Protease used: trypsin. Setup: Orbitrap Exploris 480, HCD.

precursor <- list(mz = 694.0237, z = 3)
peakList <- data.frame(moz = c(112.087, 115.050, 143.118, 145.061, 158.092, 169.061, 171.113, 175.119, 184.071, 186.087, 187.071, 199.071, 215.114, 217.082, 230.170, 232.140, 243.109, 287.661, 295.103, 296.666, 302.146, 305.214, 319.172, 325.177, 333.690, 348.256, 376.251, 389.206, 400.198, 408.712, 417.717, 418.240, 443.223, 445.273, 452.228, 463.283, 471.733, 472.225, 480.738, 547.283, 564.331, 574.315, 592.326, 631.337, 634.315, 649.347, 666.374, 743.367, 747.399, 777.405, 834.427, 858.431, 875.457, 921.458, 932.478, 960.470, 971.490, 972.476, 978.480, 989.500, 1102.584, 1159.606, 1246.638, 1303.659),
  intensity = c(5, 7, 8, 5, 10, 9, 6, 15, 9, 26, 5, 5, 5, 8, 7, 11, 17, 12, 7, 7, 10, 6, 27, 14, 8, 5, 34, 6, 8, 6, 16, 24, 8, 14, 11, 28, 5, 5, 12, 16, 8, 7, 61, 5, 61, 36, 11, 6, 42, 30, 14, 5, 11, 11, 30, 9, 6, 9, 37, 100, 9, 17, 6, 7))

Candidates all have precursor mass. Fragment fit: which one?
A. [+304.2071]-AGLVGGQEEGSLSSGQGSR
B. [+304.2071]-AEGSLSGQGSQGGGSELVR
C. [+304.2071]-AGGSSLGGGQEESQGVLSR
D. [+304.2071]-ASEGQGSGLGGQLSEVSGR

Candidate D, [+304.2071]-ASEGQGSGLGGQLSEVSGR.

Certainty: 0.99
Peak annotations: y10+ = 989.500, b3+ = 592.326, y6+ = 634.315, y7+ = 747.399, b8+ = 978.480, b4+ = 649.347, b1+ = 376.251, y9+ = 932.478, b5+ = 777.405, b2+ = 463.283, y3+ = 319.172, int(GQ) = 186.087, y4+ = 418.240, int(GQG) = 243.109, y12+ = 1159.606, y5+ = 547.283, y1+ = 175.119, b6+ = 834.427, b2-H2O+ = 445.273, y2+ = 232.140, b7+ = 921.458, y8+ = 875.457, y3-NH3+ = 302.146, y1-NH3+ = 158.092, y11+ = 1102.584, int(EG-H2O) = 169.061, b8-H2O+ = 960.470, y10-NH3+ = 972.476, int(SE) = 217.082, a3+ = 564.331, int(GL-CO) = 143.118, b3-H2O+ = 574.315, y14+ = 1303.659, int(GG) = 115.050, int(GL) = 171.113, tag ion = 305.214, y10-H2O+ = 971.490, y13+ = 1246.638, int(GS) = 145.061, y2-NH3+ = 215.114, y8-NH3+ = 858.431, a1+ = 348.256, imm(R-NH3) = 112.087, b4-H2O+ = 631.337, int(SE-H2O) = 199.071, int(EG) = 187.071